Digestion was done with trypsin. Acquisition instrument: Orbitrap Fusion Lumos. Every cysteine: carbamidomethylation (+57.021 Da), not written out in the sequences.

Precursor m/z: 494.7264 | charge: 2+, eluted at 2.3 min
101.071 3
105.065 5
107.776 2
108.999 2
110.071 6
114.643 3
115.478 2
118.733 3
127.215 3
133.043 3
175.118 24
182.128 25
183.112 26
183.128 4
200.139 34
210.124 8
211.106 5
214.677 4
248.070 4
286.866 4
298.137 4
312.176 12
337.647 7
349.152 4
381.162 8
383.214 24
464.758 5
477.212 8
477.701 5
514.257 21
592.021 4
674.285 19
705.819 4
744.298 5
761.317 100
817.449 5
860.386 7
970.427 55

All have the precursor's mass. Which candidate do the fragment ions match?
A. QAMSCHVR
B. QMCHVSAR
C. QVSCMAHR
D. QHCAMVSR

QVSCMAHR, option C. Matches (b and y ions) = 2 for A, 2 for B, 9 for C and 2 for D.

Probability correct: 0.99
Labelled peaks:
101.071  a1
110.071  imm(H)
133.043  imm(C(cam))
175.118  y1
200.139  a2
210.124  b2-H2O
211.106  b2-NH3
248.070  int(SC)
298.137  b3-NH3
312.176  y2
337.647  y5 2+
381.162  y6 2+
383.214  y3
514.257  y4
674.285  y5
744.298  y6-NH3
761.317  y6
860.386  y7